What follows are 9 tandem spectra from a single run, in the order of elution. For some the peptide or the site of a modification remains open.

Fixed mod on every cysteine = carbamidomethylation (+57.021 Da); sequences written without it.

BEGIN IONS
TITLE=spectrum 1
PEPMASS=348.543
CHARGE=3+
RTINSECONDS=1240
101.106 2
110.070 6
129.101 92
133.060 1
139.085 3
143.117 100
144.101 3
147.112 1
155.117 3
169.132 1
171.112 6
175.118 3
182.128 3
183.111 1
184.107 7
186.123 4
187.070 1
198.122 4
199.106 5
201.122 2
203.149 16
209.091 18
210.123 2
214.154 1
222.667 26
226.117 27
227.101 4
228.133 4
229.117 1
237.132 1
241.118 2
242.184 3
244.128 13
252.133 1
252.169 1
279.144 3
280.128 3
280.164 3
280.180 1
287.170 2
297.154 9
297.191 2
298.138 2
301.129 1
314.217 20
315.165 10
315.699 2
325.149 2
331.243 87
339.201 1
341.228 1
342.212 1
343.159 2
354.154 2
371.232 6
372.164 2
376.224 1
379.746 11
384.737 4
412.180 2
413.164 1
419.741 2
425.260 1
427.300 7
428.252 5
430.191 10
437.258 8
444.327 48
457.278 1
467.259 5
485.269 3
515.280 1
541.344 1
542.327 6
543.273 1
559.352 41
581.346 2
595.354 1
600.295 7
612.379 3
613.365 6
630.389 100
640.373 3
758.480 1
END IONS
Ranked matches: {"GIDKADIKR[Dimethyl]": "85%"}
PTMs: dimethylation on R9; Formula: C45H82N14O14; Monoisotopic mass: 1042.6135 Da; From protein: Elongation factor Tu (tuf, A5FIJ9); Species: Flavobacterium johnsoniae; Residues the ladder does not order: G1-I2
Fragment ions: immonium K = 101.106, a2 = 143.117, b2 = 171.112, y1-NH3 = 186.123, internal AD = 187.070, b4-NH3^2 = 199.106, internal ID-CO = 201.122, y1 = 203.149, y3-NH3^2 = 214.154, y3^2 = 222.667, internal ID = 229.117, internal IK = 242.184, internal DK = 244.128, y4^2 = 280.180, y2-NH3 = 314.217, internal DKA = 315.165, y5^2 = 315.699, y2 = 331.243, y6-NH3^2 = 371.232, y6^2 = 379.746, y3-NH3 = 427.300, y7-H2O^2 = 428.252, internal DKAD = 430.191, y7^2 = 437.258, y3 = 444.327, b5-H2O = 467.259, b5 = 485.269, y4-H2O = 541.344, y4-NH3 = 542.327, y4 = 559.352, b6 = 600.295, y5-H2O = 612.379, y5-NH3 = 613.365, y5 = 630.389, y6 = 758.480

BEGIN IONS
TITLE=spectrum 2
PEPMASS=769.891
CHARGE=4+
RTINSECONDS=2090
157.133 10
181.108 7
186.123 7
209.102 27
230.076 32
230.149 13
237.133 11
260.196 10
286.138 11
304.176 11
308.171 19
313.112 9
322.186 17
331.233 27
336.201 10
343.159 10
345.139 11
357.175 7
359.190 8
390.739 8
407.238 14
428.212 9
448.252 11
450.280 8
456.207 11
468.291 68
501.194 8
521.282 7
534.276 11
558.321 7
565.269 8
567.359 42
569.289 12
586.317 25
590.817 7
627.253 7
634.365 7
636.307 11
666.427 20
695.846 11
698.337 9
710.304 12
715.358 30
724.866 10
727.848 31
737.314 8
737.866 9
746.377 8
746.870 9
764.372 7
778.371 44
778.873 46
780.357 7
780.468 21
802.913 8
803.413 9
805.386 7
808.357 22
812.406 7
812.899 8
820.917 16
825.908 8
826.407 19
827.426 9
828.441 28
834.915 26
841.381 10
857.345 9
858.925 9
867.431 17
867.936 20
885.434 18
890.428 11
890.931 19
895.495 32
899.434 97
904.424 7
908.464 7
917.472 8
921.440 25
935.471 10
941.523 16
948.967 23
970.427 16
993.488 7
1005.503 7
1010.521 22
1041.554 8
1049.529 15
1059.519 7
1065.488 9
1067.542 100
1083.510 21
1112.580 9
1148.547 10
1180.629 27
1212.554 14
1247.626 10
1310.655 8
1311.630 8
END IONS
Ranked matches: {"KTENIEILM[Oxidation]NHDTLEVLGDN[Deamidated]NVVHAIK": "90%", "KTENIEILMNH[Oxidation]DTLEVLGDN[Deamidated]NVVHAIK": "5%"}
PTMs: oxidation on M9 and deamidation on N20; Formula: C132H218N36O46S; Monoisotopic mass: 3075.5547 Da; From protein: Thioredoxin reductase (Fjoh_0199, A5FNI6); Species: Flavobacterium johnsoniae; Residues the ladder does not order: N4-I5, M9-D12, I26-K27
Fragment ions (best match): internal HA-CO = 181.108, internal HA = 209.102, internal N[Deamidated]N = 230.076, b2 = 230.149, internal VH = 237.133, y2 = 260.196, internal LGD = 286.138, internal VHA = 308.171, internal HAI = 322.186, y3 = 331.233, internal VVH = 336.201, internal TEN = 345.139, internal ENI = 357.175, b3 = 359.190, y7^2 = 390.739, internal VVHA = 407.238, internal N[Deamidated]NVV = 428.212, y8^2 = 448.252, y4-H2O = 450.280, b4-NH3 = 456.207, y4 = 468.291, y10^2 = 534.276, a5 = 558.321, y5 = 567.359, b5-NH3 = 569.289, b5 = 586.317, y11^2 = 590.817, y6 = 666.427, b6-NH3 = 698.337, b6 = 715.358, b12^2 = 727.848, y26^4 = 737.866, b13^2 = 778.371, b13^2 isotope = 778.873, y7 = 780.468, b14-H2O^2 = 825.908, b14-NH3^2 = 826.407, b7 = 828.441, b14^2 = 834.915, b15-H2O^2 = 890.428, b15-H2O^2 isotope = 890.931, y8 = 895.495, b15^2 = 899.434, b8 = 941.523, b16^2 = 948.967, y9-NH3 = 993.488, b17^2 = 1005.503, y9 = 1010.521, y10-H2O = 1049.529, y19-H2O^2 = 1059.519, y10 = 1067.542, y11 = 1180.629

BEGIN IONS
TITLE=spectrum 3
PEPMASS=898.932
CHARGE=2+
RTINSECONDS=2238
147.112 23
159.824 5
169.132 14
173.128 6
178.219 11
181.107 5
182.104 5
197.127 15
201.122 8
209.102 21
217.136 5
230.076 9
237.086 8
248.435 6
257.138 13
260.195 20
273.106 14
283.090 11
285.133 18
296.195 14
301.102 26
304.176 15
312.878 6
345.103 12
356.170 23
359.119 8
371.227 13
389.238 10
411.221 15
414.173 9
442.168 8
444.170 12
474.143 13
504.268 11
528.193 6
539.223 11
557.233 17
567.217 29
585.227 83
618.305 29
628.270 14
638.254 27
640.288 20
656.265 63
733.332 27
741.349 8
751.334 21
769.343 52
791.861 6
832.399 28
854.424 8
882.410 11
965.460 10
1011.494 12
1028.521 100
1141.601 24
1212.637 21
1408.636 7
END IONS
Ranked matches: {"[Acetyl]-EEFHALPVVDNDELK": "90%"}
PTMs: acetylation on the N-terminus; Formula: C80H121N19O28; Monoisotopic mass: 1795.8628 Da; From protein: CBS domain containing protein (Fjoh_1068, A5FL09); Species: Flavobacterium johnsoniae; Residues the ladder does not order: E1-E2, F3-H4, P7-V8
Fragment ions: y1 = 147.112, internal PV-CO = 169.132, internal HA-CO = 181.107, internal PV = 197.127, internal HA = 209.102, internal DN = 230.076, internal FH-CO = 257.138, y2 = 260.195, a2 = 273.106, b2-H2O = 283.090, internal FH = 285.133, internal PVV = 296.195, b2 = 301.102, internal DND = 345.103, internal FHA = 356.170, internal NDE = 359.119, y3-H2O = 371.227, y3 = 389.238, internal PVVD = 411.221, internal EFH = 414.173, internal VDND = 444.170, internal DNDE = 474.143, y4 = 504.268, a4 = 557.233, b4-H2O = 567.217, b4 = 585.227, y5 = 618.305, a5 = 628.270, b5-H2O = 638.254, internal PVVDND = 640.288, b5 = 656.265, y6 = 733.332, a6 = 741.349, b6-H2O = 751.334, b6 = 769.343, y7 = 832.399, b8 = 965.460, y9-NH3 = 1011.494, y9 = 1028.521, y10 = 1141.601, y11 = 1212.637, b12 = 1408.636

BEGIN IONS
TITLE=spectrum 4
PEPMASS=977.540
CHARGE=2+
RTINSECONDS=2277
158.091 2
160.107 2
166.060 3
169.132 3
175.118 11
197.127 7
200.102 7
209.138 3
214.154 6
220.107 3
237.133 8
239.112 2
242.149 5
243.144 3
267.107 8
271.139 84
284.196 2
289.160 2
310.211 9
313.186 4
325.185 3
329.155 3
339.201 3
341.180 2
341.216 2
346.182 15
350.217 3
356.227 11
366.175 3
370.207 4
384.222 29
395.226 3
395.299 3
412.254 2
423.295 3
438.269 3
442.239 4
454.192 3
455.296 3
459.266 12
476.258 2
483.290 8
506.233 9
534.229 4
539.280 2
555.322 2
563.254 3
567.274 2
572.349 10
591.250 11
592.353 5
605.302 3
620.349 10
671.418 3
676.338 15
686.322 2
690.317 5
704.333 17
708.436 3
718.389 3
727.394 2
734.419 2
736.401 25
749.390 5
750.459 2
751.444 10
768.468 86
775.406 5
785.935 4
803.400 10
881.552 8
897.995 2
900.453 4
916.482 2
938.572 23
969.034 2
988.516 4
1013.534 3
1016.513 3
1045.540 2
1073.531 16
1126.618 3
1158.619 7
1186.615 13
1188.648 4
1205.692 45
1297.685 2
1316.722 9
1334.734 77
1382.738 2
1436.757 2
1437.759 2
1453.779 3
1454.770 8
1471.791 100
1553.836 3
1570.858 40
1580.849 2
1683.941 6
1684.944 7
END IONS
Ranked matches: {"AAQIVHED[Dehydrated]GIGIPVLLGNR": "85%"}
PTMs: dehydration on D8; Formula: C87H144N26O25; Monoisotopic mass: 1953.0796 Da; Residues the ladder does not order: A1-Q3, D8-I10
Fragment ions: y1-NH3 = 158.091, internal PV-CO = 169.132, y1 = 175.118, internal PV = 197.127, internal AQ = 200.102, internal VH-CO = 209.138, internal QI-CO = 214.154, internal VH = 237.133, internal HE-CO = 239.112, internal QI = 242.149, a3 = 243.144, internal HE = 267.107, b3 = 271.139, internal IGI = 284.196, y2 = 289.160, internal IPV = 310.211, internal AQI = 313.186, y3-NH3 = 329.155, internal QIV = 341.216, y3 = 346.182, internal IVH = 350.217, a4 = 356.227, internal VHE = 366.175, b4 = 384.222, internal AQIV = 412.254, internal IPVL = 423.295, y4-NH3 = 442.239, a5 = 455.296, y4 = 459.266, b5 = 483.290, y5-NH3 = 555.322, y5 = 572.349, a6 = 592.353, b6 = 620.349, y6 = 671.418, y14-H2O^2 = 727.394, y14^2 = 736.401, b7 = 749.390, y7-NH3 = 751.444, y7 = 768.468, y15^2 = 785.935, y8 = 881.552, y17-NH3^2 = 897.995, y9 = 938.572, p-NH3^2 = 969.034, a10 = 988.516, b10 = 1016.513, a11 = 1045.540, b11 = 1073.531, a12 = 1158.619, b12 = 1186.615, y12 = 1205.692, y13-H2O = 1316.722, y13 = 1334.734, b14 = 1382.738, y14-H2O = 1453.779, y14-NH3 = 1454.770, y14 = 1471.791, y15-NH3 = 1553.836, y15 = 1570.858, y16 = 1683.941, y16 isotope = 1684.944

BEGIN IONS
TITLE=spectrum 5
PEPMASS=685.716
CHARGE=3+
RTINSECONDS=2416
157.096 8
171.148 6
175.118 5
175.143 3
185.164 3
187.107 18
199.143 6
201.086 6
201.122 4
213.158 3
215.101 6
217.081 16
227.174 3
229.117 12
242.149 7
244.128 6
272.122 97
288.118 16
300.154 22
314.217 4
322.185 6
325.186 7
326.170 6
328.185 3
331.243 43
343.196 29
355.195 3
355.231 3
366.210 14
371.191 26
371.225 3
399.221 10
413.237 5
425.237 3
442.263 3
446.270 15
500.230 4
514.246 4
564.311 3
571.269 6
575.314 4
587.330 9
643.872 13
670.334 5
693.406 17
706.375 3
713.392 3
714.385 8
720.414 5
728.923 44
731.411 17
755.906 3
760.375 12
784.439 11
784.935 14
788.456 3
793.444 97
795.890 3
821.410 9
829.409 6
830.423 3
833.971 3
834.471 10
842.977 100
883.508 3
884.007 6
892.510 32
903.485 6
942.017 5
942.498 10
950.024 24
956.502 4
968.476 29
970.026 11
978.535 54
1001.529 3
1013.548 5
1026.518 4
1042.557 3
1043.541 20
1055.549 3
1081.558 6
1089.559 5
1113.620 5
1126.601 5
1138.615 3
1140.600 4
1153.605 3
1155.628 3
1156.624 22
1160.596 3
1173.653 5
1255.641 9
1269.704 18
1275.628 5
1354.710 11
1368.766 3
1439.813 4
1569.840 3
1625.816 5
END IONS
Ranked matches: {"VGDVVEAVILTLDREDR[Dimethyl]K": "50%", "VGDVVEAVILTLDREDRK[Dimethyl]": "40%"}
From protein: 30S ribosomal protein S1 (rpsA, A5FG81); Species: Flavobacterium johnsoniae
Fragment ions (best match): b2 = 157.096, internal VV-CO = 171.148, internal VI-CO = 185.164, internal DV-CO = 187.107, internal VV = 199.143, internal EA = 201.086, internal VE-CO = 201.122, internal VI = 213.158, internal DV = 215.101, internal IL = 227.174, internal VE = 229.117, a3 = 244.128, b3 = 272.122, internal VEA = 300.154, y2-NH3 = 314.217, internal VVE = 328.185, y2 = 331.243, a4 = 343.196, y5^2 = 366.210, b4 = 371.191, internal VVEA = 399.221, internal EAVI = 413.237, y3 = 446.270, y4 = 575.314, y9^2 = 587.330, y10^2 = 643.872, b7 = 670.334, y11^2 = 693.406, y5-NH3 = 714.385, y12-NH3^2 = 720.414, y12^2 = 728.923, y5 = 731.411, y13-H2O^2 = 784.439, y13-NH3^2 = 784.935, y13^2 = 793.444, y6-NH3 = 829.409, y14-H2O^2 = 833.971, y14-NH3^2 = 834.471, y14^2 = 842.977, y15-H2O^2 = 883.508, y15-NH3^2 = 884.007, y15^2 = 892.510, y7-NH3 = 942.498, y16^2 = 950.024, y17-NH3^2 = 970.026, y17^2 = 978.535, y8-H2O = 1042.557, y8-NH3 = 1043.541, y9-NH3 = 1156.624, y9 = 1173.653, y10-NH3 = 1269.704, y11-NH3 = 1368.766, y12-NH3 = 1439.813

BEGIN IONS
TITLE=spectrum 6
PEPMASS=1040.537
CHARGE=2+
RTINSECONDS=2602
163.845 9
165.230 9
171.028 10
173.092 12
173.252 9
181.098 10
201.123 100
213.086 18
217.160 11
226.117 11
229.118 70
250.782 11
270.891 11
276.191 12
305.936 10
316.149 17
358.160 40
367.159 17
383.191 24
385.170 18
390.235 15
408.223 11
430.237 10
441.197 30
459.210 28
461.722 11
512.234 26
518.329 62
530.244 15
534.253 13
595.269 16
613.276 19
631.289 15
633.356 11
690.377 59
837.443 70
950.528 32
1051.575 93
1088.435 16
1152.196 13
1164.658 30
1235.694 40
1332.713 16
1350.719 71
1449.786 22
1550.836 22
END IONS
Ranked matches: no confident match

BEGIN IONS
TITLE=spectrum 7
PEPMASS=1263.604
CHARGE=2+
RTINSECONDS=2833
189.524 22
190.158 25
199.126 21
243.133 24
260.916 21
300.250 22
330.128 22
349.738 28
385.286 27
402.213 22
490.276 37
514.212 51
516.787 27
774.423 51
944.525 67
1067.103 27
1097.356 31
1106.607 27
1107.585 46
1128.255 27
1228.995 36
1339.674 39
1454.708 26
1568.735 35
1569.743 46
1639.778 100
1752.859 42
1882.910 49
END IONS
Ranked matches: {"TTEEAIEIANDTMYGLGAGVWTR[Dimethyl]": "40%"}
Fragment ions: internal IE = 243.133, internal EEA = 330.128, y3 = 490.276, b5-H2O = 514.212, y7 = 774.423, y9 = 944.525, y10 = 1107.585, y12 = 1339.674, y13 = 1454.708, y14 = 1568.735, y14 isotope = 1569.743, y15 = 1639.778, y16 = 1752.859

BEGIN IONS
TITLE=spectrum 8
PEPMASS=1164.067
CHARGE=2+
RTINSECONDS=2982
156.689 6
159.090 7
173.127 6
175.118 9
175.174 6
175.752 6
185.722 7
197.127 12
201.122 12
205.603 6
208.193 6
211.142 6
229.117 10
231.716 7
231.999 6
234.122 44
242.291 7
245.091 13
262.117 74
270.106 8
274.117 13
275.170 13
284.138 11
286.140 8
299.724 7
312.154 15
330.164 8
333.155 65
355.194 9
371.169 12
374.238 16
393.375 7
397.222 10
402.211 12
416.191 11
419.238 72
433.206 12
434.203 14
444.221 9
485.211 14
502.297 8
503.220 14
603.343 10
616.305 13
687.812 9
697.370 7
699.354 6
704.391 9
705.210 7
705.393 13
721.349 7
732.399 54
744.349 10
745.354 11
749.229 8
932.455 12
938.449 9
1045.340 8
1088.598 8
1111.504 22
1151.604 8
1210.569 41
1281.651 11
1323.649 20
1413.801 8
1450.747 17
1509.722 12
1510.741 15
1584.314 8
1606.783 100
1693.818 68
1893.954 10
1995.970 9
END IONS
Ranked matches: {"NFATSISPWIVTM[Dioxidation]DALEPFR": "85%"}
PTMs: dioxidation on M13; Formula: C106H159N25O32S; Monoisotopic mass: 2326.1304 Da; From protein: fumarylacetoacetase (Fjoh_3411, A5FED7); Species: Flavobacterium johnsoniae; Residues the ladder does not order: N1-F2, S5-I6, T12-D14, A15-E17, P18-F19
Fragment ions: immonium W = 159.090, internal SI-CO = 173.127, y1 = 175.118, internal SI = 201.122, a2 = 234.122, b2-NH3 = 245.091, b2 = 262.117, internal PW = 284.138, b3 = 333.155, internal SPW = 371.169, internal PWI = 397.222, y3-NH3 = 402.211, b4-H2O = 416.191, y3 = 419.238, b4 = 434.203, b5-H2O = 503.220, b6-H2O = 616.305, b7 = 721.349, y6 = 732.399, y9 = 1111.504, y10 = 1210.569, y11 = 1323.649, y12 = 1509.722, y13 = 1606.783, y14 = 1693.818

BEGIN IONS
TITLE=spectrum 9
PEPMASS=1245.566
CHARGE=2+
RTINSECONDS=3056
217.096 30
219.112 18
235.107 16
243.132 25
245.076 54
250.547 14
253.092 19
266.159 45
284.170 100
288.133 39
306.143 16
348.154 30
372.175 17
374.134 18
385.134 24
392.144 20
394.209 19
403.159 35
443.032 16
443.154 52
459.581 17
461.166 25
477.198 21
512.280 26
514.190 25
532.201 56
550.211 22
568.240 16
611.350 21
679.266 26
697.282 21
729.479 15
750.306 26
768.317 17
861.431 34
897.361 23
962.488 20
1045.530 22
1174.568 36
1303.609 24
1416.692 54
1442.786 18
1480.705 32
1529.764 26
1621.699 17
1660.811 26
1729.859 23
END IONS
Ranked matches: {"EDFSAFAEILEEM[Oxidation]TSYVLN[Deamidated]HK": "98%"}
PTMs: oxidation on M13 and deamidation on N19; Formula: C111H164N24O39S; Monoisotopic mass: 2489.1308 Da; From protein: DNA-binding protein (Fjoh_2199, A5FHT6); Species: Flavobacterium johnsoniae; Residues the ladder does not order: E1-D2, S4-A5, L10-M13, T14-Y16, L18-N19, H20-K21
Fragment ions: internal FS-H2O = 217.096, internal AF = 219.112, internal FS = 235.107, internal EI = 243.132, b2 = 245.076, internal N[Deamidated]H = 253.092, y2-H2O = 266.159, y2 = 284.170, internal FSA-H2O = 288.133, internal FSA = 306.143, internal FAE = 348.154, internal LEE = 372.175, b3-H2O = 374.134, b3 = 392.144, b4-H2O = 461.166, y4 = 512.280, b5-H2O = 532.201, b5 = 550.211, y5 = 611.350, b6-H2O = 679.266, b6 = 697.282, b7-H2O = 750.306, b7 = 768.317, b8 = 897.361, y8 = 962.488, y9-CH4SO = 1045.530, y10-CH4SO = 1174.568, y11-CH4SO = 1303.609, y12-CH4SO = 1416.692, y12 = 1480.705, y15-CH4SO = 1729.859

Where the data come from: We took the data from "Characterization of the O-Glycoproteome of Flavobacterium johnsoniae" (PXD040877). The sample comes from Flavobacterium johnsoniae UW101. Experimental condition: strain: UW101; material: soluble fraction; extract: SDS-PAGE gel bands, trypsin digest. Proteins were subjected to digestion with trypsin. Measured on Orbitrap Fusion Lumos.